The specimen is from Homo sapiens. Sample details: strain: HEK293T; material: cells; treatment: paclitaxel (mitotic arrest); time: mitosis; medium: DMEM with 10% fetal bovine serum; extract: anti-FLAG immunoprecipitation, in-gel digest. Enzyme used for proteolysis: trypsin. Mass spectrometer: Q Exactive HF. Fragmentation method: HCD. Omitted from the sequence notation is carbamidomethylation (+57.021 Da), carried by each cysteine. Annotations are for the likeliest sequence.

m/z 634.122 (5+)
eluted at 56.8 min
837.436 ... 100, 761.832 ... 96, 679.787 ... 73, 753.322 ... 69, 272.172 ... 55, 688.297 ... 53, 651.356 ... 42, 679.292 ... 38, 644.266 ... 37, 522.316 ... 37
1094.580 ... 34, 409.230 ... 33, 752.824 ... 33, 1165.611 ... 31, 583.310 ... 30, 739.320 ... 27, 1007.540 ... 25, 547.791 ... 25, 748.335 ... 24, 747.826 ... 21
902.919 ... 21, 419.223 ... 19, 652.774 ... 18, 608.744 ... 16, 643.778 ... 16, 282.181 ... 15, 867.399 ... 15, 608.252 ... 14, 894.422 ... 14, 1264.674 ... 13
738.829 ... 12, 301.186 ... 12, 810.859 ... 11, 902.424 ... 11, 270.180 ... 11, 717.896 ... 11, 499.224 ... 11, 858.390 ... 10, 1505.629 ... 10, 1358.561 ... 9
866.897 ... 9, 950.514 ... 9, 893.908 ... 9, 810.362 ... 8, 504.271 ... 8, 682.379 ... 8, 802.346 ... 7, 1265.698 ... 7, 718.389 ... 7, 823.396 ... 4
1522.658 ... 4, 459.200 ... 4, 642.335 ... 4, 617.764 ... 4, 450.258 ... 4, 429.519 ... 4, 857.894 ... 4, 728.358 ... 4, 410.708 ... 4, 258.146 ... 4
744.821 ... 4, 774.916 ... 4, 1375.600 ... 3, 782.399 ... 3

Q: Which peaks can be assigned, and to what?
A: 272.172 y2 +PR | 409.230 y3 +H | 522.316 y4 +L | 651.356 y5 +E | 837.436 y6 +W | 419.223 y6++ | 950.514 y7 +I | 1007.540 y8 +G | 504.271 y8++ | 1094.580 y9 +S | 547.791 y9++ | 1165.611 y10 +A | 583.310 y10++ | 1264.674 y11 +V | 682.379 y12++ +V | 717.896 y13++ +A | 652.774 b12++ | 1375.600 b13 +A | 688.297 b13++ | 459.200 b13+++ | 1522.658 b14 +F | 761.832 b14++ | 810.362 b15++ +P | 866.897 b16++ +I | 902.424 b17++ +A | 410.708 y6-NH3++ | 608.252 b11-H2O++ | 608.744 b11-NH3++ | 643.778 b12-H2O++ | 644.266 b12-NH3++ | 1358.561 b13-NH3 | 679.292 b13-H2O++ | 679.787 b13-NH3++ | 1505.629 b14-NH3 | 752.824 b14-H2O++ | 753.322 b14-NH3++ | 857.894 b16-H2O++ | 858.390 b16-NH3++ | 893.908 b17-NH3++ | 258.146 internal-VAS | 270.180 internal-AVV | 282.181 internal-PIA | 810.859 b15++ isotope | 867.399 b16++ isotope | 902.919 b17++ isotope

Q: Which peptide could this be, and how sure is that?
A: QGEEEVASHHEAAFPIAVVASGIWELHPR (confidence 99%)

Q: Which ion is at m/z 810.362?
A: The ion b15++ accounts for m/z 810.362: the first 15 residues (QGEEEVASHHEAAFP), charge 2+.

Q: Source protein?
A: mRNA export factor GLE1 (GLE1, Q53GS7), residues 487 to 515.

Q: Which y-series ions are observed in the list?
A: y2, y3, y4, y5, y6, y7, y8, y9, y10, y11, y12 and y13.